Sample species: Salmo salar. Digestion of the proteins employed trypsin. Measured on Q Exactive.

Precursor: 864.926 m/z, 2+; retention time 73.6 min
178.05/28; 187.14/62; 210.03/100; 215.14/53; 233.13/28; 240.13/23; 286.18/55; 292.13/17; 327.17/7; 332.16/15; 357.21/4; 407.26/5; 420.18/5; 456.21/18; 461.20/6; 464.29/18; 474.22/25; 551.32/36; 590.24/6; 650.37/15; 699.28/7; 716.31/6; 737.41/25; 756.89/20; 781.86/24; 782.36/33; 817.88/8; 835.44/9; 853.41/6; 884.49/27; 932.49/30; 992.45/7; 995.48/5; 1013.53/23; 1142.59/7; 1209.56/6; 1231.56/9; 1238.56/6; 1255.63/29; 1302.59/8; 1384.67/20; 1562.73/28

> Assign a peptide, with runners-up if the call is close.
* SEKENQEFSVSGFLK (firm)

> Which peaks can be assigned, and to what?
internal SGF 292.13
b3-H2O 327.17
y3 407.26
b4-H2O 456.21
y4 464.29
b4 474.22
y5 551.32
b6-NH3 699.28
b6 716.31
y7 737.41
y13^2 756.89
y8 884.49
y9 1013.53
y11 1255.63
y12 1384.67

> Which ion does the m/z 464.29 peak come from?
m/z 464.29 is identified as y4, representing the last 4 residues (GFLK), charge 1+.

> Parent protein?
Apolipoprotein B-100 (apoba, A0A1S3SQ44), residues 1990 to 2004.

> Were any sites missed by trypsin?
Cleavage was missed after K3, for a total of 1.

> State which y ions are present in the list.
y3, y4, y5, y7, y8, y9, y11, y12 and y13.